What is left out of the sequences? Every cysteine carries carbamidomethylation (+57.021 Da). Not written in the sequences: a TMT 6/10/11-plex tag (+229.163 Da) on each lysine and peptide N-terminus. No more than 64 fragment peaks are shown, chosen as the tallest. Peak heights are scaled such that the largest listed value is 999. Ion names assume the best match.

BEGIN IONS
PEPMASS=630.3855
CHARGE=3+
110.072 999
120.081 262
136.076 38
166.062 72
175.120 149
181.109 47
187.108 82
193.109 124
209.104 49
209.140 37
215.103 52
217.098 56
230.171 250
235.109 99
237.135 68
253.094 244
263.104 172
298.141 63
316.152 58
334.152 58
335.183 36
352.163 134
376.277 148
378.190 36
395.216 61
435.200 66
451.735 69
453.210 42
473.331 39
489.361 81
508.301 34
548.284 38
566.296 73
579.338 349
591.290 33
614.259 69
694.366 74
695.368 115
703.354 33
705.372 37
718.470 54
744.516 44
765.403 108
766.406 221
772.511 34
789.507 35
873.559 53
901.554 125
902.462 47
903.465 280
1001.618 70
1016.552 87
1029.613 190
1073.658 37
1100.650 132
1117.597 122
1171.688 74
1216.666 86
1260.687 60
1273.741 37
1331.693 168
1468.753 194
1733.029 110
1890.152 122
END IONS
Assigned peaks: whole tag (230.171); b5 (1029.613); y1 (376.277); b6 (1100.650); b4 (901.554); y2 (489.361); b7 (1171.688); a5 (1001.618); y4 (718.470); a4 (873.559); a3 (744.516); y5 (789.507); b3 (772.511)
Suggested sequence: KNAEQAATQLK
Certainty: 90%
Explained intensity: 18%
Bonds covered: 7 of 10
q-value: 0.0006
Protein: Kinectin (KTN1, Q86UP2)
Location: 477-487
Observed mass: 1888.135 Da
Residues the ladder does not order: K1-A3, T8-Q9

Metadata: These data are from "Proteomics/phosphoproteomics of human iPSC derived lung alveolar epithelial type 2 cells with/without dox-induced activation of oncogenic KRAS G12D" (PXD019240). Species: Homo sapiens. Experimental condition: strain: iPSC line with NKX2-1 GFP and SFTPC tdTomato reporters; material: iPSC-derived alveolar epithelial type 2 cells; genotype: doxycycline-inducible KRAS G12D in AAVS1; extract: whole proteome; tmt mix: doxycycline vs vehicle. Protein digestion was performed with trypsin. Acquisition was done on Q Exactive HF-X. Fragment m/z values are singly charged equivalents where a charge could be assigned, and as recorded otherwise.